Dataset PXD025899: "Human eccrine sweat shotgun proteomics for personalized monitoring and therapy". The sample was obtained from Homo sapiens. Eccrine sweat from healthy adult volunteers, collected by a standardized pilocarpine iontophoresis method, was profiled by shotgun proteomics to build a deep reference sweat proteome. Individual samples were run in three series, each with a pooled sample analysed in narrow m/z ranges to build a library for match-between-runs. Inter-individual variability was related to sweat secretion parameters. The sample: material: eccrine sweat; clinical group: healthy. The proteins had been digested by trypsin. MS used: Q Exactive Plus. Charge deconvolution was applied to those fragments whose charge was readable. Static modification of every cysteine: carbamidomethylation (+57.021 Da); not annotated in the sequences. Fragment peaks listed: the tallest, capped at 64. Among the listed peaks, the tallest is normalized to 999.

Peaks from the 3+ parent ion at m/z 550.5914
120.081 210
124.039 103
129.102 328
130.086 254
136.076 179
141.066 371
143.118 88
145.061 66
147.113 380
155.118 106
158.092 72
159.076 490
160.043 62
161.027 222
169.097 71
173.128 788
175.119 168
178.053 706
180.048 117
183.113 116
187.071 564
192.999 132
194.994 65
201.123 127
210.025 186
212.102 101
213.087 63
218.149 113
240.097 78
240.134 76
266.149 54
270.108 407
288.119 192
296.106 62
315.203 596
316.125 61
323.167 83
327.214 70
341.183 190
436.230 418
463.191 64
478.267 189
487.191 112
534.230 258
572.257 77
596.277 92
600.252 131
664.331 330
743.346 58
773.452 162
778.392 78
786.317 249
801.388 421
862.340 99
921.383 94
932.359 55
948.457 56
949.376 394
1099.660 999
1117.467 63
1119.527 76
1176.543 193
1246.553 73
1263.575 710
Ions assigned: 147.113 [y1]; 218.149 [y2]; 315.203 [y3]; 478.267 [y4]; 664.331 [y6]; 801.388 [y7]; 948.457 [y8]; 1119.527 [y10]; 1176.543 [y11]; 1263.575 [y12]; 187.071 [b2]; 288.119 [b3]; 129.102 [y1-H2O]; 130.086 [y1-NH3]; 201.123 [y2-NH3]; 1246.553 [y12-NH3]; 270.108 [b3-H2O]; 159.076 [a2]; 145.061 [int SG]; 169.097 [int PA]; 316.125 [int SGGN]; 487.191 [int HGEY]; 120.081 [F immonium]; 136.076 [Y immonium]
Best match: GETVSGGNFHGEYPAK
How sure: 99%
Also possible: -
Elemental formula: C72H104N20O25 | Calculated mass: 1648.7481 Da | Cleavages seen: 12 of 15 | Species: Homo sapiens | Neutral mass: 1648.752 Da | Residues whose order the peaks leave open: G1-E2, G7-N8, G11-E12